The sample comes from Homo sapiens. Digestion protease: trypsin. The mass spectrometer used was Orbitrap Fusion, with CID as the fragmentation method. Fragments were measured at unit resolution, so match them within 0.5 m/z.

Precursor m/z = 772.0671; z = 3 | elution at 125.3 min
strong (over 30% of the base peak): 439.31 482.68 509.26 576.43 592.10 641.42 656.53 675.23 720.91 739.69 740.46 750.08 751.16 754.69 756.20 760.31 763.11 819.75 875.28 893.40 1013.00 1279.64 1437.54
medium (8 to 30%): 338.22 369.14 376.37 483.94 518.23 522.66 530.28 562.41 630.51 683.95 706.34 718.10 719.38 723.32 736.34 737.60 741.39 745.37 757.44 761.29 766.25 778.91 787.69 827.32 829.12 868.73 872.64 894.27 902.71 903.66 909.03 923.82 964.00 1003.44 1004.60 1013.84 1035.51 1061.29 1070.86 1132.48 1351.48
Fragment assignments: b6²⁺ at 439.31 | b7²⁺ at 482.68 | b8²⁺ at 518.23 | b9²⁺ at 592.10 | b4 at 641.42 | b10²⁺ at 656.53 | y12²⁺ at 719.38 | b5-NH3 at 723.32 | y6 at 760.31 | y6+i at 761.29 | precursor-H2O³⁺ at 766.25 | y13-H2O²⁺ at 778.91 | y13²⁺ at 787.69 | b13²⁺ at 827.32 | y7 at 875.28 | y8 at 1003.44 | b16²⁺ at 1013.00 | b8 at 1035.51 | b17²⁺ at 1070.86 | y9 at 1132.48 | y10 at 1279.64 | y12 at 1437.54
Call: (+229.16)-AQLVVHSAFEQDVEELDR
Certainty: firm
PTMs: a TMT 6/10/11-plex tag on the N-terminus
Molecular formula: C98[13C]4H161N26[15N]O34
Theoretical neutral mass: 2313.1804 Da
Backbone bonds with an ion: 12 of 17
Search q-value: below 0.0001
Source protein: Protein mono-ADP-ribosyltransferase PARP10 (PARP10, Q53GL7)
Organism: Homo sapiens